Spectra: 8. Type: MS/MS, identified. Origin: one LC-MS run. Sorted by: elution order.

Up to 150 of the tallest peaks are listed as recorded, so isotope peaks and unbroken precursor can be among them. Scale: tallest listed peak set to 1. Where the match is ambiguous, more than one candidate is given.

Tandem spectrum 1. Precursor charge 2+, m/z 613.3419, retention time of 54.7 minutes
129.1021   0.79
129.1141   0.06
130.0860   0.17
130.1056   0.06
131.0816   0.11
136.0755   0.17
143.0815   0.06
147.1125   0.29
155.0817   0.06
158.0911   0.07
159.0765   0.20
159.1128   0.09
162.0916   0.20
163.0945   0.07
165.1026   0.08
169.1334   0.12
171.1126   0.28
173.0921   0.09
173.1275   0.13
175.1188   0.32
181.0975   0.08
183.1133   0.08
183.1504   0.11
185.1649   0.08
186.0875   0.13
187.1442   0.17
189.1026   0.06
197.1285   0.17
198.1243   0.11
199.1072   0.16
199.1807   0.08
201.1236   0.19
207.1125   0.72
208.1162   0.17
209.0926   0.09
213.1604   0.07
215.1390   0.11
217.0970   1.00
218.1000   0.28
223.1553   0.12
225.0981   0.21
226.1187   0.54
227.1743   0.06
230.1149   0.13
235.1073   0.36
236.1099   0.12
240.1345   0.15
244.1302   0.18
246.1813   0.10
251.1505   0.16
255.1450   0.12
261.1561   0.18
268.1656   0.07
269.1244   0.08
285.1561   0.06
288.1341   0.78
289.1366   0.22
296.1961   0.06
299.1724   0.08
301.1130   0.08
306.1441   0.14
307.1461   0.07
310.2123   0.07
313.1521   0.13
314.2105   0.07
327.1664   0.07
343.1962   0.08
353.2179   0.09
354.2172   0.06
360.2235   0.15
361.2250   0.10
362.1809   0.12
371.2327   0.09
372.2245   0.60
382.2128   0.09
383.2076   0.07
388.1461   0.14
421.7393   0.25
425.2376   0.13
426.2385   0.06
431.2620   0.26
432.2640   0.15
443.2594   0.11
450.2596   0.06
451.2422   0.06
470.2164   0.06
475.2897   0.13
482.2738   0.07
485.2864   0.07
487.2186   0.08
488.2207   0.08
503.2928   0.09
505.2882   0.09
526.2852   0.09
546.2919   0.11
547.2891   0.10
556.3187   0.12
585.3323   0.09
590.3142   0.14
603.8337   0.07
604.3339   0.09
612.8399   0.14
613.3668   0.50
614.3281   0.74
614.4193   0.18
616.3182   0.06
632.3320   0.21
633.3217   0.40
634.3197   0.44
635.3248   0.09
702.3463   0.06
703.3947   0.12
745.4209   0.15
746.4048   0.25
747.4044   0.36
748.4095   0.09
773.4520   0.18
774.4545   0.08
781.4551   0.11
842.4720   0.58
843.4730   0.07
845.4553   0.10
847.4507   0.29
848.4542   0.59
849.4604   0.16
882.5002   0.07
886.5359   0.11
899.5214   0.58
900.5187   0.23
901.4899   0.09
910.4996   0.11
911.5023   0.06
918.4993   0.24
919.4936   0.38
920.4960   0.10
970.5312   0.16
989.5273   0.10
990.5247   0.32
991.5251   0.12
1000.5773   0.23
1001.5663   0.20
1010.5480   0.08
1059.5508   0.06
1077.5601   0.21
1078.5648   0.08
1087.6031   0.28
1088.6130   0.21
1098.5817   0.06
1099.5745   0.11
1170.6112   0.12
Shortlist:
#1 TPQPVIDTLNK (prob. 90%)
Molecular formula: C54H92N14O18
Mass error: -1.8 ppm
Source protein: Extra-cytoplasmic solute receptor (bugT, Q1LDN8)
Organism: Cupriavidus metallidurans
Explained peaks: y1-H2O 129.1021; y1-NH3 130.0860; y1-H2O isotope 130.1056; y1 147.1125; a2 171.1126; b2-H2O 181.0975; b2 199.1072; y2-NH3 244.1302; y2 261.1561; a3 299.1724; b3 327.1664; y6-H2O++ 343.1962; y8++ 450.2596; y4 475.2897; y9-H2O++ 505.2882; y5 590.3142; prec-H2O++ 604.3339; y6 703.3947; y8-NH3 882.5002; y8 899.5214; y8 isotope 900.5187; y9-NH3 1010.5480

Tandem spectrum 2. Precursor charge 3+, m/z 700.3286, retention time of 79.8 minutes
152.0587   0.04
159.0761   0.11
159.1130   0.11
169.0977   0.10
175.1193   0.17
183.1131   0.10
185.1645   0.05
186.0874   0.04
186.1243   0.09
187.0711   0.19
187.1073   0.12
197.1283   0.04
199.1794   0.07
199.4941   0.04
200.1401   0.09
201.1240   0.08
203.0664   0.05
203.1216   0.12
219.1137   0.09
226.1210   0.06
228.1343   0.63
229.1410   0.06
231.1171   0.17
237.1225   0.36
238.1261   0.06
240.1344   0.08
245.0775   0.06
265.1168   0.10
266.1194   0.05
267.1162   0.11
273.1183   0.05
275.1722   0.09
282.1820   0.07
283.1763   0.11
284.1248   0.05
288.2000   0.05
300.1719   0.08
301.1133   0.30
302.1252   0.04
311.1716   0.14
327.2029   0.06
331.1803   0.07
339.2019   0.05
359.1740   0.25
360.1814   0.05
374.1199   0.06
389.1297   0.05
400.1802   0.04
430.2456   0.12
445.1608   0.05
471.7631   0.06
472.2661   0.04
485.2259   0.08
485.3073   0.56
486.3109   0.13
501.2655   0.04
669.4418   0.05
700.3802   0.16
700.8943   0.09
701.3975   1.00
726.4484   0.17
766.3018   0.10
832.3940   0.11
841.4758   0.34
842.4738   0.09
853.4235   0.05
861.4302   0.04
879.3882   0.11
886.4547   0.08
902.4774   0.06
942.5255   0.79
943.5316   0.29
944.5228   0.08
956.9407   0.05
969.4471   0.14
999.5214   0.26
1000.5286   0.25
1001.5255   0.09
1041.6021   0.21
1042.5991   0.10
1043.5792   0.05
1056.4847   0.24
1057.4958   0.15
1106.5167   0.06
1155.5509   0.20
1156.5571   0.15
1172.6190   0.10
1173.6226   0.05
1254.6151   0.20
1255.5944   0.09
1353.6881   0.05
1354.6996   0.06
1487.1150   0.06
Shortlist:
#1 VSDADEEVVVSHNWDELR (prob. 99%)
Molecular formula: C89H135N25O34
Mass error: +1.7 ppm
Source protein: L-aspartate oxidase (nadB, Q1LJD1)
Organism: Cupriavidus metallidurans
Explained peaks: a2 159.1130; b2-H2O 169.0977; y1 175.1193; b2 187.1073; b3-H2O 284.1248; y2 288.2000; y7++ 485.2259; y6 832.3940; y16++ 956.9407; y7 969.4471; y8 1056.4847; y8 isotope 1057.4958; y9 1155.5509; y9 isotope 1156.5571; y10 1254.6151; y11 1353.6881; y11 isotope 1354.6996
Likely also present: AGVMVTDGALPAGIK, 2+, precursor 700.39. Ions: b3 228.1343; b4 359.1740; y5 485.3073; y8 726.4484; y9 841.4758; y10 942.5255

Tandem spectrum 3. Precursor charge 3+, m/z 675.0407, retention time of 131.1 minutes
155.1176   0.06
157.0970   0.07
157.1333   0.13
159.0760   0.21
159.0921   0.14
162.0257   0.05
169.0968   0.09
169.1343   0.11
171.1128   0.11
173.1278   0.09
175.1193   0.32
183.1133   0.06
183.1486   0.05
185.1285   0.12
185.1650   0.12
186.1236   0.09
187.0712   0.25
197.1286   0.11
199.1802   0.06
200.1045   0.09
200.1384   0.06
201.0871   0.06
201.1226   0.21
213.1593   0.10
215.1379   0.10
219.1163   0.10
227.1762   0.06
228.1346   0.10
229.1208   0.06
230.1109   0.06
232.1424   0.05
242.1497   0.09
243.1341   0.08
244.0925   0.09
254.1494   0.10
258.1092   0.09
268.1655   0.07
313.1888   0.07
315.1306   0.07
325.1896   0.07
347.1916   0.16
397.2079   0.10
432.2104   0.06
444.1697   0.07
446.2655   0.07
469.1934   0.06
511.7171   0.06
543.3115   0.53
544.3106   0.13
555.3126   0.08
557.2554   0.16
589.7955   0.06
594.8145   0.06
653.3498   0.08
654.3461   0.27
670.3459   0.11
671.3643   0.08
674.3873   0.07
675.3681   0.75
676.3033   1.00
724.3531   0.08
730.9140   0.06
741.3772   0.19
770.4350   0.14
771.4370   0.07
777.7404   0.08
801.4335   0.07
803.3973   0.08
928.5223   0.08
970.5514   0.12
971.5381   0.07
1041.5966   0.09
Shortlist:
#1 DAQELLAIQASLVQPVAEK (prob. 99%)
Molecular formula: C89H151N23O30
Mass error: +0.3 ppm
Source protein: Phasin (PHA-granule associated protein) (phaP, Q1LP40)
Organism: Cupriavidus metallidurans
Explained peaks: a2 159.0760; b2 187.0712; int. PVA 268.1655; int. AIQ 313.1888; b3 315.1306; y3 347.1916; int. PVAE 397.2079; b4 444.1697; y4 446.2655; y5 543.3115; y5 isotope 544.3106; b5 557.2554; y6-H2O 653.3498; y6-NH3 654.3461; b6 670.3459; y6 671.3643; b7-NH3 724.3531; b7 741.3772; y7 770.4350; y7 isotope 771.4370; y9 970.5514; y10 1041.5966

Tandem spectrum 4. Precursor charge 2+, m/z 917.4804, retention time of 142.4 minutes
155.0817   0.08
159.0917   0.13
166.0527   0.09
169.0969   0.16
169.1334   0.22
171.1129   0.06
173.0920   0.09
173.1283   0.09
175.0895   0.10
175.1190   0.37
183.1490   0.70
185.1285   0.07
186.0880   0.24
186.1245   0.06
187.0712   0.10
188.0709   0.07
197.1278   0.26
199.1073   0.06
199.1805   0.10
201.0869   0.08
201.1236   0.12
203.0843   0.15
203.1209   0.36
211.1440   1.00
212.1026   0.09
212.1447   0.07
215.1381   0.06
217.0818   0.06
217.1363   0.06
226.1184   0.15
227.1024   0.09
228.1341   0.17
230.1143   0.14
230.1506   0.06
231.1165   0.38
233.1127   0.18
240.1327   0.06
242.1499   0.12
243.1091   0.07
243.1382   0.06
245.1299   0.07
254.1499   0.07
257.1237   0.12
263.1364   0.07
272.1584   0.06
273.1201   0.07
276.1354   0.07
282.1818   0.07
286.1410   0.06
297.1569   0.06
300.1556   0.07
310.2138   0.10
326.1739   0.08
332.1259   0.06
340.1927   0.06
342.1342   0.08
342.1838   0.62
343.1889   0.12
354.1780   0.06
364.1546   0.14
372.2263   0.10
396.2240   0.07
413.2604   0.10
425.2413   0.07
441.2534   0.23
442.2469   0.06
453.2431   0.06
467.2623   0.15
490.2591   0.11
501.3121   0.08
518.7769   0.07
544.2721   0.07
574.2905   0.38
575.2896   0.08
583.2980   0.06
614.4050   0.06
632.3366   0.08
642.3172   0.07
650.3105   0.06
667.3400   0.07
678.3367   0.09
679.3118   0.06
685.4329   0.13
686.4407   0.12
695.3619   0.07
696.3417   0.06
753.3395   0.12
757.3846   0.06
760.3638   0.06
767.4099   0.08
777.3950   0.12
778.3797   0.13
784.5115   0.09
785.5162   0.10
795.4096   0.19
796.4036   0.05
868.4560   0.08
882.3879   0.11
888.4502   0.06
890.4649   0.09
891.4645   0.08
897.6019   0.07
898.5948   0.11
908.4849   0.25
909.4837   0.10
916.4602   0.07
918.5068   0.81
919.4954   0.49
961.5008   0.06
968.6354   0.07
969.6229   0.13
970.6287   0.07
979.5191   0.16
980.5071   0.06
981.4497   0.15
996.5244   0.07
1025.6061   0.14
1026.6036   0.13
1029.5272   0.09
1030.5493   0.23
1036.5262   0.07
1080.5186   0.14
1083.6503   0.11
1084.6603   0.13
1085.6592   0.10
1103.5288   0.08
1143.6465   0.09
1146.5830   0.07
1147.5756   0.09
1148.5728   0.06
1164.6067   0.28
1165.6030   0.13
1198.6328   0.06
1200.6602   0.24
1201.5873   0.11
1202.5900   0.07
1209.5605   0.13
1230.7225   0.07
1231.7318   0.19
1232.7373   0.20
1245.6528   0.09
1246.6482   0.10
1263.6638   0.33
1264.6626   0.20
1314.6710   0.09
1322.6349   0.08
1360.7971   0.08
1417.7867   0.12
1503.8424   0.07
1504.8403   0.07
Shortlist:
#1 MAESGQFDALVALGAVVR (prob. 90%)
Molecular formula: C80H132N22O25S
Mass error: +0.4 ppm
Source protein: 6,7-dimethyl-8-ribityllumazine synthase (ribH, Q1LJV9)
Organism: Cupriavidus metallidurans
Explained peaks: a2 175.0895; y1 175.1190; b2 203.0843; b3 332.1259; y5 501.3121; y6 614.4050; y7 685.4329; y8 784.5115; y8 isotope 785.5162; y9 897.6019; prec-H2O++ 908.4849; y10 968.6354; y11 1083.6503; y11 isotope 1084.6603; y11 2nd isotope 1085.6592; y12 1230.7225

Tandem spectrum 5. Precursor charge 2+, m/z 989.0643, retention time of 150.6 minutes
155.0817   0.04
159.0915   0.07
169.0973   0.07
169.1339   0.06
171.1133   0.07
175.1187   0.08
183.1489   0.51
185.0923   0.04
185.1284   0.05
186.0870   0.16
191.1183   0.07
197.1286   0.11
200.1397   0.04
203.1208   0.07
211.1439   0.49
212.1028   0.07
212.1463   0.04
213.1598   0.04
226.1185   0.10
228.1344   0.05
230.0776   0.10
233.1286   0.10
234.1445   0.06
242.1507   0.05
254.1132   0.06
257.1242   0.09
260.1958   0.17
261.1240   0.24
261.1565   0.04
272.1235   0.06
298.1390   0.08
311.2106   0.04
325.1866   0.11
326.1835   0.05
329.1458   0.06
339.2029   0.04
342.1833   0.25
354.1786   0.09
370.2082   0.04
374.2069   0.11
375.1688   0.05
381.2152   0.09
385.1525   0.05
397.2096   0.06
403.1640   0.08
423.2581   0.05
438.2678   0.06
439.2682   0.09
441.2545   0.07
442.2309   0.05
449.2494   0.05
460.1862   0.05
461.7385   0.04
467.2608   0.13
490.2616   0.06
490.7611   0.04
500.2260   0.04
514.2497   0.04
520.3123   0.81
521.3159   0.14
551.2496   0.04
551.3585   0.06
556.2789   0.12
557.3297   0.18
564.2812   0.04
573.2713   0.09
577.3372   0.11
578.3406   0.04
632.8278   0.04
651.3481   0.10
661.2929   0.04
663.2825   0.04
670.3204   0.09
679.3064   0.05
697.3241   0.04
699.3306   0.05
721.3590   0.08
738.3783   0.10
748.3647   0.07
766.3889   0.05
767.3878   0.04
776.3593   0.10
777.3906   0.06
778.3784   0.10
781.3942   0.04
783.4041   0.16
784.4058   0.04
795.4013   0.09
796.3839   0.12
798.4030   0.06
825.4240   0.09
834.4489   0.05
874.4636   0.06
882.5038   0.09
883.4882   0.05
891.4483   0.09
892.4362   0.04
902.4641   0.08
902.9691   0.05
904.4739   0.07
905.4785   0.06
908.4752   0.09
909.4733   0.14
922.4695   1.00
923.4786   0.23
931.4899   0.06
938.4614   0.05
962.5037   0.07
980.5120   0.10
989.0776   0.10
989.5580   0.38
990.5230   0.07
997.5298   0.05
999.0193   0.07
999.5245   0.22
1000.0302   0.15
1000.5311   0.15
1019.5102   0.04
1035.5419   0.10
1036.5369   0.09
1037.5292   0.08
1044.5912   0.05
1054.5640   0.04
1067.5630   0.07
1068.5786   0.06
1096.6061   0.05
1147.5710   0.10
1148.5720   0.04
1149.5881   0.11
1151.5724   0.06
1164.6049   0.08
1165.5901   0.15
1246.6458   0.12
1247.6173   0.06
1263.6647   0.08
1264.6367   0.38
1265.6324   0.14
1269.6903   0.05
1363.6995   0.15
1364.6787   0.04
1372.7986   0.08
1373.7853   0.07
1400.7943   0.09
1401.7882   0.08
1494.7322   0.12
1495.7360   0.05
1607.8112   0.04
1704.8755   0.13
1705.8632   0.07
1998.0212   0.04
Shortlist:
#1 [Gln->pyro-Glu]-QRNPELPLIVGSLPVFSK (prob. 90%)
Molecular formula: C92H149N23O25
Mass error: +2.3 ppm
Source protein: ABC superfamily transporter subunit (Periplasmic-binding component) (yejA, Q1LLF1)
Organism: Cupriavidus metallidurans
Explained peaks: y2 234.1445; y3 381.2152; y5 577.3372; y5 isotope 578.3406; b6 721.3590; b8 931.4899; b9 1044.5912; b12-H2O 1269.6903; a13 1372.7986; b13 1400.7943; b13 isotope 1401.7882
Likely also present: GAGPALNDVLAGQVPIMVDNLPSSMPYIK, 3+, precursor 989.85. Ions: b3 186.0870; y2 260.1958; b5 354.1786; y3 423.2581; b6 467.2608; y4 520.3123; b9 795.4013; y7 825.4240; y8 922.4695; b13 1164.6049; y11 1264.6367; y12 1363.6995; y13 1494.7322; y15 1704.8755

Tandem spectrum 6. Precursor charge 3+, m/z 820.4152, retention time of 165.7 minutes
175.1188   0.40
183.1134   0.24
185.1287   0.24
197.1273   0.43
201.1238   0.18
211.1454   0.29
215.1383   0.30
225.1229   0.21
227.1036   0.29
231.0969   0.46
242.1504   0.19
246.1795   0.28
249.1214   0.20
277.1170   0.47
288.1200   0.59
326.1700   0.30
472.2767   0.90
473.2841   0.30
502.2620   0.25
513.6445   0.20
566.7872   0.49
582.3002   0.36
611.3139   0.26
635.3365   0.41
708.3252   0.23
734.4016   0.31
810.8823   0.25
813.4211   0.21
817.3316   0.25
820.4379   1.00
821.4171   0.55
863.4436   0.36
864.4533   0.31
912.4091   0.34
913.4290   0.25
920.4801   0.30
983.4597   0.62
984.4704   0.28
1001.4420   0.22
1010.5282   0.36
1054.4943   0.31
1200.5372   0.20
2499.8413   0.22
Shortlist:
#1 HNLLDDIVTEAALAAGTGDYPFR (prob. 90%)
Molecular formula: C109H167N29O36
Mass error: +4.4 ppm
Source protein: Exoribonuclease II (RNB)-family protein (Rmet_3056, Q1LIU8)
Organism: Cupriavidus metallidurans
Explained peaks: y1 175.1188; b9-H2O++ 502.2620; b10-H2O++ 566.7872; y4 582.3002; b11++ 611.3139; b6 708.3252; y8 912.4091; b8 920.4801; y9 983.4597; y9 isotope 984.4704; y10 1054.4943
Likely also present: TEGVADDELAFEATFEVYPEVK, 3+, precursor 820.39. Ions: b2 231.0969; y2 246.1795; b3 288.1200; y4 472.2767; y5 635.3365; y6 734.4016; y7 863.4436; b10 1001.4420

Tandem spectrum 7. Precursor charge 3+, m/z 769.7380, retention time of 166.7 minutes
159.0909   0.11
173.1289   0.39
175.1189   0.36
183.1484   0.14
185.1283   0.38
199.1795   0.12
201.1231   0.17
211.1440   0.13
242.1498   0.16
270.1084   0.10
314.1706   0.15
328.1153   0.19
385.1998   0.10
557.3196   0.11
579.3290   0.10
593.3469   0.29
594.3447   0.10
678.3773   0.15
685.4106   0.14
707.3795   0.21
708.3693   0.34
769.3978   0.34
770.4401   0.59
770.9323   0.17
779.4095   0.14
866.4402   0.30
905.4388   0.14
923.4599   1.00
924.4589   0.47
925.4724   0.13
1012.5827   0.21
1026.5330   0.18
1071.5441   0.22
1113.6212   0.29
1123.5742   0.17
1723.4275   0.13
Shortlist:
#1 AGLSPQGLFEALSIGSADSFALR (prob. 90%)
Molecular formula: C103H163N27O33
Mass error: +0.7 ppm
Source protein: 6-phosphogluconate dehydrogenase, NAD-binding (Rmet_4431, Q1LEY0)
Organism: Cupriavidus metallidurans
Explained peaks: int. LS-CO 173.1289; y1 175.1189; int. AL 185.1283; int. LS 201.1231; b3 242.1498; int. EAL 314.1706; y5 593.3469; y5 isotope 594.3447; b8-NH3 707.3795; y6 708.3693; y7 779.4095; y8 866.4402; y9-H2O 905.4388; y9 923.4599; y9 isotope 924.4589; b11 1071.5441; y11 1123.5742

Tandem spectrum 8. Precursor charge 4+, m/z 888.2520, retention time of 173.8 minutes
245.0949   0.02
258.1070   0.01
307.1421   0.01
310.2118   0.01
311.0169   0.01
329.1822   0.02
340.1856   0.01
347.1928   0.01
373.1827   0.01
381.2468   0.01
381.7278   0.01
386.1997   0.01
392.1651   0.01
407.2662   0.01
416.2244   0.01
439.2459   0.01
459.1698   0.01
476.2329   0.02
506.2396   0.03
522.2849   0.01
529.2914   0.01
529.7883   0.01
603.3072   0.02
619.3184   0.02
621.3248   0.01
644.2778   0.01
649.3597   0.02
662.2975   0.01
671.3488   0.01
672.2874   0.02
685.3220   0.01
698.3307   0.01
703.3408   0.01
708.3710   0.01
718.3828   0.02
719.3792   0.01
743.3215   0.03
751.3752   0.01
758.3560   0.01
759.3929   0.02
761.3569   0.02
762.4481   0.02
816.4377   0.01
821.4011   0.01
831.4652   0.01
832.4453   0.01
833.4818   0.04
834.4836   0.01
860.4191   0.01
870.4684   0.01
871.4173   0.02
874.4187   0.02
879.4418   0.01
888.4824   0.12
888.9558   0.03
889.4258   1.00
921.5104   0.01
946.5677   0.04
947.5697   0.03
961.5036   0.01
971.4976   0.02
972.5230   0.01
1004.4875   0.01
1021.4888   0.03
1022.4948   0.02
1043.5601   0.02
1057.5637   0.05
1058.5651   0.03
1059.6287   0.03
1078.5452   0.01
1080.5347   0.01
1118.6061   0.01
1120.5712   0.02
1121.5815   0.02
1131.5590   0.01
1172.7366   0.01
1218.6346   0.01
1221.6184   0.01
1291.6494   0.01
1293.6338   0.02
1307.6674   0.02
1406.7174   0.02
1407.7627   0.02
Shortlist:
#1 LIPPVLQNLALPVIASPM[Oxidation]FIVSYPELVLAQC[Carbamidomethyl]K (prob. 90%)
Molecular formula: C167H273N37O43S2
Mass error: +1.0 ppm
Source protein: 2-nitropropane dioxygenase (nppD, Q1LRW8)
Organism: Cupriavidus metallidurans
Explained peaks: y2 307.1421; y4 506.2396; y9++ 529.2914; y9++ isotope 529.7883; y5 619.3184; y6 718.3828; y7 831.4652; y9 1057.5637; y9 isotope 1058.5651; b11 1172.7366; y11 1307.6674; y12 1406.7174

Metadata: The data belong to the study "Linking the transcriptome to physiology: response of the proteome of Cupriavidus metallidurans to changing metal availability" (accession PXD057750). Sample from Cupriavidus metallidurans CH34. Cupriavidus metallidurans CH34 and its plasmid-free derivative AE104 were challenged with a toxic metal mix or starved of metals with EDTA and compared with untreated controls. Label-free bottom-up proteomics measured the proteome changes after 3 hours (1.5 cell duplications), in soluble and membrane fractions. Experimental condition: medium: Tris-buffered mineral salt medium with sodium gluconate. The digestion used trypsin. MS instrument: Orbitrap Exploris 480 | fragmentation: HCD.